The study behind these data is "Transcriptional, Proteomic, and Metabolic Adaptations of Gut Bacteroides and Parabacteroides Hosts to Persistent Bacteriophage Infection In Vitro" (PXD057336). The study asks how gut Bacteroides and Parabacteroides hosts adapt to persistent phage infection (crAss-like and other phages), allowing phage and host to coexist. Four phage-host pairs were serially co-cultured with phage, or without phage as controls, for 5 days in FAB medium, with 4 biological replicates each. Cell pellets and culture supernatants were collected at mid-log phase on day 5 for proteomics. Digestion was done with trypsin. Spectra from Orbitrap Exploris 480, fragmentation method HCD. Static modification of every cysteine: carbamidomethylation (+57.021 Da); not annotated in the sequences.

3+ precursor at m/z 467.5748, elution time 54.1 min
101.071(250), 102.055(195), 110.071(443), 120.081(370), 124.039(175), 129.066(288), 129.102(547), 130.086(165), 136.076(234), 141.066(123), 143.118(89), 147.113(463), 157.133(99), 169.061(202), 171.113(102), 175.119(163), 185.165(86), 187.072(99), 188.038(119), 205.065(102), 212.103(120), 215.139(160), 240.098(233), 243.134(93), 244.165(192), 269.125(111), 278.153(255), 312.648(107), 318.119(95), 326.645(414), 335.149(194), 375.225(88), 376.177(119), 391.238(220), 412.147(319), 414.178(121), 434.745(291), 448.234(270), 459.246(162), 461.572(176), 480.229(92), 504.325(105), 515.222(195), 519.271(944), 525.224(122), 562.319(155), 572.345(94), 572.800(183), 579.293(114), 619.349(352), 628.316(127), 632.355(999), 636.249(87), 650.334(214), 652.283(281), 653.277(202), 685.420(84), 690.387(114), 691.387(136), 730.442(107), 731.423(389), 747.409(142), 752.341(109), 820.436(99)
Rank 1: QQFEHVIAICR
Reliability: moderate
Other possibilities: QQFEHVIALCR (very low)
The sequence fits with Ile and with Leu.
Precursor neutral mass: 1399.703 Da
Annotation (top candidate): 632.355: y5 | 519.271: y4 | 110.071: imm(H) | 326.645: b5-H2O++ | 731.423: y6 | 120.081: imm(F) | 434.745: y7++ | 652.283: b5-H2O | 448.234: y3 | 101.071: a1 | 240.098: b2-NH3 | 515.222: b4-H2O | 102.055: imm(E) | 335.149: y2 | 572.800: y9++ | 461.572: parent-H2O+++ | 175.119: y1 | 628.316: y10-NH3++ | 414.178: internal FEH | 376.177: b6-H2O++ | 752.341: b6-NH3
Probably mixed in: EGGADILMK (2+), giving 147.113: y1 | 187.072: b2 | 278.153: y2 | 391.238: y3 | 504.325: y4 | 619.349: y5 | 690.387: y6 | 747.409: y7